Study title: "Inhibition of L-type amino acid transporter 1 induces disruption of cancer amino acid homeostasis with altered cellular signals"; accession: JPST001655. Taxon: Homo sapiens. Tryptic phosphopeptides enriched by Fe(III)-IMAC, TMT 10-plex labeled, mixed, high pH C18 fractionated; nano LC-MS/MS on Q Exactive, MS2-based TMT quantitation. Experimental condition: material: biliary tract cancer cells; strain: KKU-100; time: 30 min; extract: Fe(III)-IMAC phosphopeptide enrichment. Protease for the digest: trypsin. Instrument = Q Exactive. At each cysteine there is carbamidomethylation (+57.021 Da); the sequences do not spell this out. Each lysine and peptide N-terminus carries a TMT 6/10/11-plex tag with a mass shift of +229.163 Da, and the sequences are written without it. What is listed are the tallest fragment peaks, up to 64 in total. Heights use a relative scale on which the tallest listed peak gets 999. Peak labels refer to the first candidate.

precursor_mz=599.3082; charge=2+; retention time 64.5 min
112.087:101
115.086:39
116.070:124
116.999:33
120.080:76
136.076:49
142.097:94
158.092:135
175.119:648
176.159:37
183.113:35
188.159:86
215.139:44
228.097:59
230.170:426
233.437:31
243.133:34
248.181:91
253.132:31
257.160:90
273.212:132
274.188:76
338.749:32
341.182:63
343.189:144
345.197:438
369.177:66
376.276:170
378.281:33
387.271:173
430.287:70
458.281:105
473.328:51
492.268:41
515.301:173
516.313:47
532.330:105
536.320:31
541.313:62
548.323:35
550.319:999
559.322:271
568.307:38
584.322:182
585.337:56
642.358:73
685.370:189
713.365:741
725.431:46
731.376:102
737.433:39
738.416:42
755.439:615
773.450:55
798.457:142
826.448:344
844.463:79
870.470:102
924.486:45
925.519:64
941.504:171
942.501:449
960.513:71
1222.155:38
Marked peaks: y1 +R at 175.119, y2 +V at 274.188, y3 +L at 387.271, y4 +E at 516.313, b1 +D at 345.197, b2 +L at 458.281, b3 +G at 515.301, y1-NH3 at 158.092, y2-NH3 at 257.160, y5-H3PO4 at 585.337, y6-H3PO4 at 642.358, y7-H3PO4 at 755.439, b4-H3PO4 at 584.322, b5-H3PO4 at 713.365, b6-H3PO4 at 826.448, b7-H3PO4 at 925.519, a2 at 430.287, p-H3PO4 2+ at 550.319, internal EL-CO at 215.139, internal EL at 243.133, imm R-NH3 at 112.087, tag ion at 230.170
Call: DLGS[Phospho]ELVR
Estimated probability: 99%
Formula: C45[13C]4H86N12[15N]O19P
Theoretical neutral mass: 1196.6005 Da
Precursor error: +1.1 ppm
Share of listed intensity explained: 61%
Cleavages seen: 7 of 7
Protein: Hepatocyte growth factor receptor (MET, P08581)
Measured neutral mass: 1196.602 Da
Stretches of unproven order: none